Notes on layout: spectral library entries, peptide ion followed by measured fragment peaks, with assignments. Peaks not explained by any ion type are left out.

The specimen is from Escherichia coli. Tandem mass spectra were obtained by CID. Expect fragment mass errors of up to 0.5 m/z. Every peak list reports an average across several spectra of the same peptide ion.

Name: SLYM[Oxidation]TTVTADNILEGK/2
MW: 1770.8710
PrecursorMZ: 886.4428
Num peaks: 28
333.20 5 y3
446.30 8 y4
594.30 5 b5-H2O
673.40 8 y6
696.00 6 y13-H2O++
786.50 14 y14++
788.40 21 y7
789.50 8 y7 M+1
794.40 29 b7-H2O
795.40 11 b7-H2O M+1
812.20 10 b7
859.30 30 y8
860.30 13 y8 M+1
960.50 100 y9
961.50 38 y9 M+1
966.50 5 b9-H2O
1059.60 27 y10
1060.50 13 y10 M+1
1160.60 16 y11
1161.60 9 y11 M+1
1261.60 15 y12
1262.60 7 y12 M+1
1326.60 7 b12
1408.70 5 y13
1421.70 5 b13-H2O
1550.70 5 b14-H2O
1568.60 8 b14
1569.60 5 b14 M+1
ID confidence: 99%